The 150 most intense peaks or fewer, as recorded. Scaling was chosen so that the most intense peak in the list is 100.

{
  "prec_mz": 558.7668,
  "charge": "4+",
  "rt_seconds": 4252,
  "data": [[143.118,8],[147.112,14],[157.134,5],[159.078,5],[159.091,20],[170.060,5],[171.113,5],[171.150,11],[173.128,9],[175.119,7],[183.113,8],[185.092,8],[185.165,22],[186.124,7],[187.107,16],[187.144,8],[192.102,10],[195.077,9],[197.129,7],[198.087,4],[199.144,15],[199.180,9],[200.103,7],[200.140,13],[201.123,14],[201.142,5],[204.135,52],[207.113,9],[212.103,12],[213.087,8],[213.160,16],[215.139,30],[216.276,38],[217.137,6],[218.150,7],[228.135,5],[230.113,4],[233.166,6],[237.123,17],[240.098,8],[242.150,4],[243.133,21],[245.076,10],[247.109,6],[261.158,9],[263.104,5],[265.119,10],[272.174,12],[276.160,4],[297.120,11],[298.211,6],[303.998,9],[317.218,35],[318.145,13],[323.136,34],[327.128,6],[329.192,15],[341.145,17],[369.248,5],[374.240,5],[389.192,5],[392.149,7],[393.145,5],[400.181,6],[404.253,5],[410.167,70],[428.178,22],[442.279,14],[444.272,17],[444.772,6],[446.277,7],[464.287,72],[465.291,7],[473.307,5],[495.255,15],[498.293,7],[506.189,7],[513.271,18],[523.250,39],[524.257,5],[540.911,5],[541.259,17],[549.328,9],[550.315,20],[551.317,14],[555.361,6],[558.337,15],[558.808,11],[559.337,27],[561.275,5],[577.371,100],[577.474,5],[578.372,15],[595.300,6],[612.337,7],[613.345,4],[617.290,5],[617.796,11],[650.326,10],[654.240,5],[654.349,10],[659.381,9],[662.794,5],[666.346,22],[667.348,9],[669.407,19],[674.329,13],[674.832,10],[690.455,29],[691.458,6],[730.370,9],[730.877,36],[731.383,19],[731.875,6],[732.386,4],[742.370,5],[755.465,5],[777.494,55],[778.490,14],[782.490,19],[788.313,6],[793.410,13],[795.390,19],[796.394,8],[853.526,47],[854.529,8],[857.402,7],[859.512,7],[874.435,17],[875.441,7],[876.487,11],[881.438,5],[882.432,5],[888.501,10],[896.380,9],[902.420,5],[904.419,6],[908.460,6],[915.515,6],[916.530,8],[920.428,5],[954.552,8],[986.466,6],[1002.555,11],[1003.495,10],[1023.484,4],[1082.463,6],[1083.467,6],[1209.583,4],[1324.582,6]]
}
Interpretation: IEWLESHQDADIEDFK[Carboxymethyl]AK, 40%
Observed mass: 2231.038 Da
Ion assignments: 147.11 = y1, 159.09 = imm W, 200.14 = y2-H2O, 201.12 = y2-NH3, 201.14 = y2-H2O M+1, 215.14 = a2, 218.15 = y2, 243.13 = b2, 276.16 = y4 2+, 389.19 = y6-H2O 2+, 404.25 = y3, 662.79 = b11 2+, 666.35 = y5, 667.35 = y5 M+1, 795.39 = y6, 796.39 = y6 M+1, 902.42 = y15 2+, 986.47 = y16-H2O 2+, 1023.48 = b8, 1324.58 = b11

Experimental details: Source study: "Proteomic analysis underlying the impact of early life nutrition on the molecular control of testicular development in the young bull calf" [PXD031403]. Origin (species): Bos taurus. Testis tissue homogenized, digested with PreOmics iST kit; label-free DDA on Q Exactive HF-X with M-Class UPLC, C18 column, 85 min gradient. The sample: material: testes parenchyma. Digested with trypsin. These are HCD spectra.